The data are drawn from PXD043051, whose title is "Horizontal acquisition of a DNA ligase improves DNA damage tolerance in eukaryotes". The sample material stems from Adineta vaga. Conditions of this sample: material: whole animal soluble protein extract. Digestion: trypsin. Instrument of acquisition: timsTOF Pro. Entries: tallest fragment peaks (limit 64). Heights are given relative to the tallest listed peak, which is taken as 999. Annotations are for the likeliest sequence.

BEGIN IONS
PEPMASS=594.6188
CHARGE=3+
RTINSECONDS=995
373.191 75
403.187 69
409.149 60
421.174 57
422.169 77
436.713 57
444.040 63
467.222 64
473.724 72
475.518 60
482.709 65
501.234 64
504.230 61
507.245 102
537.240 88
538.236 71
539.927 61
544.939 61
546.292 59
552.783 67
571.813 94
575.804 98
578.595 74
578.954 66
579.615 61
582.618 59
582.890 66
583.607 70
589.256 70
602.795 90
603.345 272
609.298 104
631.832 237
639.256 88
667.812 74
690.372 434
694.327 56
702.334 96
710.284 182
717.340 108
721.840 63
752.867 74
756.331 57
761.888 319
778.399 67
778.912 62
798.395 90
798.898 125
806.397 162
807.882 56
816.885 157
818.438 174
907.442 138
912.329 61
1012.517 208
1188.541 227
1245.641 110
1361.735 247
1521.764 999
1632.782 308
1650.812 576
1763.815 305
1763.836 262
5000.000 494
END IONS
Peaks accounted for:
603.345	y6
690.372	y7 +S
818.438	y8 +Q
1012.517	y10 +GH
631.832	y12²⁺ +LH
1361.735	y13 +V
1521.764	y14 +C[+57.0215]
1650.812	y15 +E
482.709	b8²⁺
1245.641	y12-NH3
752.867	y14-NH3²⁺
1632.782	y15-H2O
816.885	y15-H2O²⁺
538.236	b9-NH3²⁺
373.191	internal-C[+57.0215]VL
Top candidate: MEC[+57.0215]VLHGHQSGINATK
Posterior probability: 0.99
Alternatives: nothing close
Theoretical neutral mass: 1780.8349 Da
Precursor error: -0.2 ppm
Explained intensity: 44%
Bond coverage: 8 of 15